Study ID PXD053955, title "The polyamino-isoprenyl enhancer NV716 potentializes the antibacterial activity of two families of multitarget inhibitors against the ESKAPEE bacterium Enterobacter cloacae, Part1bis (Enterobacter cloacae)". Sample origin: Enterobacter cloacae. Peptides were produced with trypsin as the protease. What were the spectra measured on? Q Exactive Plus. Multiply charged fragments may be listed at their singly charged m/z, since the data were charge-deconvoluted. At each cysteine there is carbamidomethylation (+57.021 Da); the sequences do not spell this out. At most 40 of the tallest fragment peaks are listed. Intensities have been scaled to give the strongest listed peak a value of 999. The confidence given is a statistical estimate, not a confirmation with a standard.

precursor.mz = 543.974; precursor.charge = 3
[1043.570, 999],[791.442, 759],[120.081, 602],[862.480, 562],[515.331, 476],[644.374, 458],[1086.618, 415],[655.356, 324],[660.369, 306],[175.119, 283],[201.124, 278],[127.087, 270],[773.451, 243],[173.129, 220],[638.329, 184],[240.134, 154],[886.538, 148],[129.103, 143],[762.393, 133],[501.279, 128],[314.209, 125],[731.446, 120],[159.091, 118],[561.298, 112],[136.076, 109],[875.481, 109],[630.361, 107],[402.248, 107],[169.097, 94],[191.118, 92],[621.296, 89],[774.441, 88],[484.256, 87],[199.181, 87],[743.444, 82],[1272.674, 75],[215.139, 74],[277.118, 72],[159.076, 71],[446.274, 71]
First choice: QQVQK[Carbamyl]LAFELQVR (strong, 90%)
Molecular formula: C72H120N22O21 | Monoisotopic mass: 1628.8998 Da | Cleavages seen: 8 of 12 | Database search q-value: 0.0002 | Observed mass: 1628.900 Da | Order not shown by the fragments: Q1-Q4, Q11-V12
Ions assigned: 120.081 (immonium F), 175.119 (y1), 277.118 (int(FE)), 402.248 (y3), 484.256 (b4), 515.331 (y4), 638.329 (b5-NH3), 644.374 (y5), 655.356 (b5), 791.442 (y6), 862.480 (y7)